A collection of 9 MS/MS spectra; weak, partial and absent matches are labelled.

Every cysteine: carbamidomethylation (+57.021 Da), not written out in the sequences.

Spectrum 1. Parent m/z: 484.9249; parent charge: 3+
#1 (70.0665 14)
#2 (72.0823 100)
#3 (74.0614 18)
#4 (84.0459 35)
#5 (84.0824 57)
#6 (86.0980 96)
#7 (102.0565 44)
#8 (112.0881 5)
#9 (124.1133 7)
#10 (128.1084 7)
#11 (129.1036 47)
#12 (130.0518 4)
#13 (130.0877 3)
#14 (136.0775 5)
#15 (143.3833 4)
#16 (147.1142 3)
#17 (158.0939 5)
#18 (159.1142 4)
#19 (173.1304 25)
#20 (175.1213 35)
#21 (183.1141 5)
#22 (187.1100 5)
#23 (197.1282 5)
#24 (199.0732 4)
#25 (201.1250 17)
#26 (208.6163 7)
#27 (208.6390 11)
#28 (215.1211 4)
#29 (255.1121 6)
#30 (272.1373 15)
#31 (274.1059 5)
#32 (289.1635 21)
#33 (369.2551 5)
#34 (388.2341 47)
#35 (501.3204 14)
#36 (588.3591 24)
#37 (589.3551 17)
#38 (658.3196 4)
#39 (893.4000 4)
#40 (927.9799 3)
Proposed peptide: unknown

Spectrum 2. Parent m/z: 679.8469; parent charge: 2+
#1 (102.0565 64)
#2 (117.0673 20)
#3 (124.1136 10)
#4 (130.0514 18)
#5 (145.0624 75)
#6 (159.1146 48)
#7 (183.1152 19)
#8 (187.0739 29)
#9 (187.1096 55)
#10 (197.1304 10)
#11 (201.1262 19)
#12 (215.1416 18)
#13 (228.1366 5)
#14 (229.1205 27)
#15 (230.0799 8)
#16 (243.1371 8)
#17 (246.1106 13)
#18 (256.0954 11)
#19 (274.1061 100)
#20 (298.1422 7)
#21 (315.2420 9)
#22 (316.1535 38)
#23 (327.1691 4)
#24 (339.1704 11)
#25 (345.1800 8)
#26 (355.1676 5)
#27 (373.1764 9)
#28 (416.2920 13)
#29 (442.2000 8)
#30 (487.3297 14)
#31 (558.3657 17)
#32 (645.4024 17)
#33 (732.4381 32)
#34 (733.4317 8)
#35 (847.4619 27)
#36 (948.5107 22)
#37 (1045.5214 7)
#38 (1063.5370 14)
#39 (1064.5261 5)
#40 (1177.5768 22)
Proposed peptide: no reliable match

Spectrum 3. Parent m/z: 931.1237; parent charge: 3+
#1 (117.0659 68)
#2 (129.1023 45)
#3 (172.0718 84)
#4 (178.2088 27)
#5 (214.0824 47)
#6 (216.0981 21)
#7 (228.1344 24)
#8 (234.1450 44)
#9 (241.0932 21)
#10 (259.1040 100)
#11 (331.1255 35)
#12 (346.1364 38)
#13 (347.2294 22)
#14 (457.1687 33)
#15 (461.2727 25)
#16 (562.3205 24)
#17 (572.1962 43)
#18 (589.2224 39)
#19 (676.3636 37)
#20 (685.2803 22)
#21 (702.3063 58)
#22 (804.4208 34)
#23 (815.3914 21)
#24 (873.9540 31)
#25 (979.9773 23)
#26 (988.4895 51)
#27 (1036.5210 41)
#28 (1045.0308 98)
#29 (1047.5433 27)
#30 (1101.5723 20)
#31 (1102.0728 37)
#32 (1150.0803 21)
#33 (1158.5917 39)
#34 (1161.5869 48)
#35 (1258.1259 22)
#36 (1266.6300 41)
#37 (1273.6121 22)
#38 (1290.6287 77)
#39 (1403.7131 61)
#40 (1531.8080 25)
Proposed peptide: unknown

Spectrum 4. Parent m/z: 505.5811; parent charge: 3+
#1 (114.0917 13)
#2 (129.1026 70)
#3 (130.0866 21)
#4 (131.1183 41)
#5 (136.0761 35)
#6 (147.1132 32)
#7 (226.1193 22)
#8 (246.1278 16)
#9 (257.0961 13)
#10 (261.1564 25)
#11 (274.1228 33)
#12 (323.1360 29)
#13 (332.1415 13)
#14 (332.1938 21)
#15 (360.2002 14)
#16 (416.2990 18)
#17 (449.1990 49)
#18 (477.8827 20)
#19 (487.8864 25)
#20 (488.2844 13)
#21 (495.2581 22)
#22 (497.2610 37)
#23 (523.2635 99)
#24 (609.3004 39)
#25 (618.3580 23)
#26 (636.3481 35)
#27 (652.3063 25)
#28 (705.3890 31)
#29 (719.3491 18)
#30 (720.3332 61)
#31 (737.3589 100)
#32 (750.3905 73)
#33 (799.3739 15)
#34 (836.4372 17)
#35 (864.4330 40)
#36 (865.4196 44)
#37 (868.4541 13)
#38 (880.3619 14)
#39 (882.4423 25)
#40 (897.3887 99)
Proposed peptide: unidentified

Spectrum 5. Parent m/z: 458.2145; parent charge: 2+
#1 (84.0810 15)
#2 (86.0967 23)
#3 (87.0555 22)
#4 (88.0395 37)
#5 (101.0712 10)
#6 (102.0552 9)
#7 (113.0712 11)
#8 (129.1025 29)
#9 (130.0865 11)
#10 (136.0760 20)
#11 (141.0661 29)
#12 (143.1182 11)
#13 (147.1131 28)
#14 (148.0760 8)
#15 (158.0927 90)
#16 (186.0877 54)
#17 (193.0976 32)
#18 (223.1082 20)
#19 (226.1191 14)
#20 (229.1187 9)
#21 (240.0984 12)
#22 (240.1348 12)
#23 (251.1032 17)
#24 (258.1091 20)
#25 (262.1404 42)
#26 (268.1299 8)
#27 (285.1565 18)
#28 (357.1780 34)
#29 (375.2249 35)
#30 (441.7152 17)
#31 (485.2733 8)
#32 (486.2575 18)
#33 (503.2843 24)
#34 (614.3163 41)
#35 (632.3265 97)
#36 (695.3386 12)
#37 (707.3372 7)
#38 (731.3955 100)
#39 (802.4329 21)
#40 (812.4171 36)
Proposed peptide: IS(+79.97)EQLDK via the M+3 peak [near certain, 99%]
Elemental formula: C35H62N9O17P
Peak annotations:
147.1131	y1
262.1404	y2
375.2249	y3
503.2843	y4
632.3265	y5
129.1025	y1-H2O
130.0865	y1-NH3
485.2733	y4-H2O
486.2575	y4-NH3
614.3163	y5-H2O
357.1780	int. QLD
84.0810	imm(K-NH3)
86.0967	imm(L/I)
88.0395	imm(D)
101.0712	imm(Q)
102.0552	imm(E)

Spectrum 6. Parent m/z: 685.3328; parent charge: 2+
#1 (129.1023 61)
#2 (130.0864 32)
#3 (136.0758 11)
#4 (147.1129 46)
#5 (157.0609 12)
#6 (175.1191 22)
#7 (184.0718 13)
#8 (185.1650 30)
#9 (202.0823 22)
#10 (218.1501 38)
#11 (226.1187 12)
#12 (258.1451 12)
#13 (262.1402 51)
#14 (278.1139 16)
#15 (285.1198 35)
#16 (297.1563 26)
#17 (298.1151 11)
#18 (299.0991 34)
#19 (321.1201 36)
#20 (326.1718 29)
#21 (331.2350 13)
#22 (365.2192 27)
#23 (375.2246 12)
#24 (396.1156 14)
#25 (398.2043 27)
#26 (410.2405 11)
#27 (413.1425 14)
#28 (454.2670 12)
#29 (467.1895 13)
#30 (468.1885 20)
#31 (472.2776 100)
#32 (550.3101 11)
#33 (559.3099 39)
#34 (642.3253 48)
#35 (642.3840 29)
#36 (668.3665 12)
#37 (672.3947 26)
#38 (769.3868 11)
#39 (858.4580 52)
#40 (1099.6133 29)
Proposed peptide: no reliable match

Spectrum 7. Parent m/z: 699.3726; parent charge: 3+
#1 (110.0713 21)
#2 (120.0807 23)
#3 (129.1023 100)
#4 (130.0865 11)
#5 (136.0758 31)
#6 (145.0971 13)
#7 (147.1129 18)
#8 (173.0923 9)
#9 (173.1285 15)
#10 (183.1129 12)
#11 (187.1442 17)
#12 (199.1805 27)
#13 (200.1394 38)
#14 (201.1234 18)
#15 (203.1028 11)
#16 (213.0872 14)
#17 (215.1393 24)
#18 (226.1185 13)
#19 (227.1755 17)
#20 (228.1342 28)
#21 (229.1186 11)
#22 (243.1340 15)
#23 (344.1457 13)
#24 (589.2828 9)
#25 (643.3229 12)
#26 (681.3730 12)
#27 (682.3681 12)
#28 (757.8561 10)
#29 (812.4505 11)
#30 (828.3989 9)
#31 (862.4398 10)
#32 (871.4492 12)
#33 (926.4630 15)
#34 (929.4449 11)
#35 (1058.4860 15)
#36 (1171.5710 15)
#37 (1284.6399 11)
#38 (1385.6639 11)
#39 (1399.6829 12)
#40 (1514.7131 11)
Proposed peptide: no peptide assigned

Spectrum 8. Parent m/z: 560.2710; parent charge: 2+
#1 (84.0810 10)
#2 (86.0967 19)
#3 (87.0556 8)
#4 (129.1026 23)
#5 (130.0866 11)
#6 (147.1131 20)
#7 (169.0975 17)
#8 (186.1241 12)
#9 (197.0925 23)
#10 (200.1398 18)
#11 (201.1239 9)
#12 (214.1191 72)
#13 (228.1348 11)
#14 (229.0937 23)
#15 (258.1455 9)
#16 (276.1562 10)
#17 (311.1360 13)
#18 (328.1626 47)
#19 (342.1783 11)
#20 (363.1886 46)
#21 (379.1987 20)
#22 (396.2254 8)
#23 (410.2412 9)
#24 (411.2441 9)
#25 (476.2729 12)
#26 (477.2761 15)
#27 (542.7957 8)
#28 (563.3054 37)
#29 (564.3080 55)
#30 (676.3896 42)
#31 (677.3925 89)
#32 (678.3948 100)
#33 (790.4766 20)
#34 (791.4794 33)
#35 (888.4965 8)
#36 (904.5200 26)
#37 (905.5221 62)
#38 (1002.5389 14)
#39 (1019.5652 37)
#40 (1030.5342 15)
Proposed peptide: S(+79.97)LYLSITN(+0.98)K [toss-up, 50%]; alternatively SLY(+79.97)LSITN(+0.98)K [toss-up, 50%]
Peak annotations under the best match:
147.1131	y1
363.1886	y3
476.2729	y4
563.3054	y5
676.3896	y6
129.1026	y1-H2O
130.0866	y1-NH3
84.0810	imm(K-NH3)
86.0967	imm(L/I)

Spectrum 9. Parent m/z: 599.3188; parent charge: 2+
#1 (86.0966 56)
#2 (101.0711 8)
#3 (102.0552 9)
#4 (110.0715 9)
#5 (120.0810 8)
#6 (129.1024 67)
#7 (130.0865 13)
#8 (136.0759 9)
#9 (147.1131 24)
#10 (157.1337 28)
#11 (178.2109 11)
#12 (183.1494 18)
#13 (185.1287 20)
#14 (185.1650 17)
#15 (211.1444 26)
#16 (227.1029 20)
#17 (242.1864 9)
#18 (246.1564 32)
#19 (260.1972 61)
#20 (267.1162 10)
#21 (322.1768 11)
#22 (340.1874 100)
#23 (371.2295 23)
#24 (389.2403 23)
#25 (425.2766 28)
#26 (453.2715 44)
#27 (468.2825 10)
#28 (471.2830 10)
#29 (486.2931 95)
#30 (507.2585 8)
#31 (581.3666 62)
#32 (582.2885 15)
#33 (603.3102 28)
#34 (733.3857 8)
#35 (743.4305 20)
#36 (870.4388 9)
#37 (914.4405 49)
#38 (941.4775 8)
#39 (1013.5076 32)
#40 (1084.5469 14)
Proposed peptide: (+42.01)-AKY(+79.97)LIPEIK via the M+1 peak [near certain, 99%]
Elemental formula: C54H90N11O17P
Peak annotations:
147.1131	y1
260.1972	y2
389.2403	y3
486.2931	y4
129.1024	y1-H2O
130.0865	y1-NH3
242.1864	y2-H2O
371.2295	y3-H2O
468.2825	y4-H2O
581.3666	y5-H2O
322.1768	int. IPE-H2O
340.1874	int. IPE
453.2715	int. LIPE
86.0966	imm(L/I)
102.0552	imm(E)
136.0759	imm(Y)

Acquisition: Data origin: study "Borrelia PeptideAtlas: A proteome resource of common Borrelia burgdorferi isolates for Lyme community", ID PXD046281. The sample comes from Borreliella burgdorferi.